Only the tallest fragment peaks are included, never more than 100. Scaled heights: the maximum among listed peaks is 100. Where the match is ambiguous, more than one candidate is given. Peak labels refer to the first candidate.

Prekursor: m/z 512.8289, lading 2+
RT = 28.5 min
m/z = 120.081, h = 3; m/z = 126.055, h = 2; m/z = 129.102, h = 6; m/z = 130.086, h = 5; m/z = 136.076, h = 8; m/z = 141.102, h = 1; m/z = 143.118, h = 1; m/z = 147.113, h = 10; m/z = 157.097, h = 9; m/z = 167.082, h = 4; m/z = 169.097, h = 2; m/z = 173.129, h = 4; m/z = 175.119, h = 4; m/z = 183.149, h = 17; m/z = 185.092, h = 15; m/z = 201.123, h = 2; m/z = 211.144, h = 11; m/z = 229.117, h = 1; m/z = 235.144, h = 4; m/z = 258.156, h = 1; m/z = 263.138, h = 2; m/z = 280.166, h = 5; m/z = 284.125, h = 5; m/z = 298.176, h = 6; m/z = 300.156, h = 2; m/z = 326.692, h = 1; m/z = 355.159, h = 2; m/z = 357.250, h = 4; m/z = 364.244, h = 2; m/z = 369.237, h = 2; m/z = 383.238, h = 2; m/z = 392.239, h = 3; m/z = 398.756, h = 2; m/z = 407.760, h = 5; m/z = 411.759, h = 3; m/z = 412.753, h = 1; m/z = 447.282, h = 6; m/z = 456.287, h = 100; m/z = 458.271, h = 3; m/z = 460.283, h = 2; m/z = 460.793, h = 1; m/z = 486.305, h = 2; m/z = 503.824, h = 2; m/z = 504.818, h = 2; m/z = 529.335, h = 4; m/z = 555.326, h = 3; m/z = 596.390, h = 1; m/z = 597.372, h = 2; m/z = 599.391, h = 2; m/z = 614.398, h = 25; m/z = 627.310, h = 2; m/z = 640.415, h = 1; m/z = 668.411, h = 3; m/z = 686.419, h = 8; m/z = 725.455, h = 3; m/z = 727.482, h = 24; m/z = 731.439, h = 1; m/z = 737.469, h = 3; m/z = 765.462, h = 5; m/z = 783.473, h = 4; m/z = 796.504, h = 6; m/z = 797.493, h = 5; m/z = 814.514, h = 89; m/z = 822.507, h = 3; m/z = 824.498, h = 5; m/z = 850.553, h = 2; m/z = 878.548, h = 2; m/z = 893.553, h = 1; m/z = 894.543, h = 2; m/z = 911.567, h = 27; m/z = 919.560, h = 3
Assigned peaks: {"y1-H2O": 129.102, "y1-NH3": 130.086, "y1": 147.113, "internal-PS-CO": 157.097, "internal-PS-H2O": 167.082, "internal-SI-CO": 173.129, "a2": 183.149, "internal-PS": 185.092, "internal-SI": 201.123, "b2": 211.144, "internal-TR": 258.156, "b3-H2O": 280.166, "b3": 298.176, "y3": 357.250, "y6++": 364.244, "b7++": 383.238, "y7-H2O++": 398.756, "y7++": 407.760, "y8-H2O++": 447.282, "y8++": 456.287, "internal-SITR": 458.271, "parent-H2O++": 503.824, "internal-PSITR": 555.326, "y5-H2O": 596.390, "y5-NH3": 597.372, "y5": 614.398, "a6": 640.415, "b6": 668.411, "y6": 727.482, "a7": 737.469, "b7": 765.462, "y7-H2O": 796.504, "y7-NH3": 797.493, "y7": 814.514, "a8": 850.553, "b8": 878.548, "y8-H2O": 893.553, "y8-NH3": 894.543, "y8": 911.567}
ID: LPSITRPIK
ID confidence: 99%
Modified residues: none
Chemical formula: C47H85N13O12
Theoretical neutral mass: 1023.6441 Da
Mass error: -0.8 ppm
Share of listed intensity explained: 82%
Bonds covered: 7 of 8
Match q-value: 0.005
Observed mass: 1023.643 Da
Residues the ladder does not order: T5-R6

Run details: Sample conditions: organism: Metallosphaera javensis and Candidatus Micrarchaeota ARM-1; material: whole cells; treatment: co-culture with symbiont ARM-1. The proteins had been digested by trypsin. Spectra were recorded on Orbitrap Exploris 480 using HCD fragmentation.